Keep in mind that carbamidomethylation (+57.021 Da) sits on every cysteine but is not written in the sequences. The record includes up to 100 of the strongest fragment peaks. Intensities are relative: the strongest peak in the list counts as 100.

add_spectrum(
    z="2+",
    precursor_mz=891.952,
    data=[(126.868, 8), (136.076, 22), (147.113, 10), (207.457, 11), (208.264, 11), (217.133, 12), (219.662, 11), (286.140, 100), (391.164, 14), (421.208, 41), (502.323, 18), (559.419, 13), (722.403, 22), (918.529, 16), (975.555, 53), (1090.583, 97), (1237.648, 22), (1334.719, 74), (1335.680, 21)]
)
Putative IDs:
- LGDYPFN[Deamidated]GPVGYLELK: 99%
PTMs: deamidation on N7 | Molecular formula: C85H123N17O25 | Calculated monoisotopic mass: 1781.8876 Da
Fragment matches: 147.113 (y1) | 502.323 (y4) | 722.403 (y6) | 918.529 (y8) | 975.555 (y9) | 1090.583 (y10) | 1237.648 (y11) | 286.140 (b3) | 136.076 (imm Y)

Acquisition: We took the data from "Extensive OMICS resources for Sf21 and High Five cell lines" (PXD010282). Species in the dataset: Spodoptera frugiperda and Trichoplusia ni. The digesting enzyme was trypsin. The software merged each recognised isotope cluster into one peak at charge 1.